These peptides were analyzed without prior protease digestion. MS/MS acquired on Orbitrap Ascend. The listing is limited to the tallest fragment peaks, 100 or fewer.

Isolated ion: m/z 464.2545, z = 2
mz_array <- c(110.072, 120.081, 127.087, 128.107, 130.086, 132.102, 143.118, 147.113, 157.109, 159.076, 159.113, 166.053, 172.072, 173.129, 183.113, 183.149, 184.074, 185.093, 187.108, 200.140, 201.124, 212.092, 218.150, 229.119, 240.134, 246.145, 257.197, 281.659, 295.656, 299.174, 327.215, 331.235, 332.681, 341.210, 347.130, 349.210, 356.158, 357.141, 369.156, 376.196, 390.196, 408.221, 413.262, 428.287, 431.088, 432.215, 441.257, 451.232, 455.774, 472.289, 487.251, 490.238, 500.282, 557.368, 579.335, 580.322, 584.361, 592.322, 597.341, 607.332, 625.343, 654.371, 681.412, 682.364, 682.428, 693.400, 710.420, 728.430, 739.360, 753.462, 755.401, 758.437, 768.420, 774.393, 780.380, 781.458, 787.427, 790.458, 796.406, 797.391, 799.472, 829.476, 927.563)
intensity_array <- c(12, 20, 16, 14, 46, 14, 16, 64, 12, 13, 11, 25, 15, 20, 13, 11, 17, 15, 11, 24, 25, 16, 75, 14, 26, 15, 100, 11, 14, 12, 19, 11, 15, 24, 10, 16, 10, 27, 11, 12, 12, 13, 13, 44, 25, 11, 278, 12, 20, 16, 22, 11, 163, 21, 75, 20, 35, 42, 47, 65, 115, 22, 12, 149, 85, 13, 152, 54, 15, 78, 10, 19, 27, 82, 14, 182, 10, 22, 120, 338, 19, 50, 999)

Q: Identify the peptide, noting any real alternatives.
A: RVANPSGNL (confidence 0.99)

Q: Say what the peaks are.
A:
y1	132.102
y2-NH3	229.119
y2	246.145
b3	327.215
b7-H2O^2	332.681
y4	390.196
a4	413.262
b4	441.257
y5	487.251
b6-H2O	607.332
b6	625.343
a7	654.371
b7	682.364
b8	796.406

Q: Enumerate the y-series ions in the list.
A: y1, y2, y4 and y5.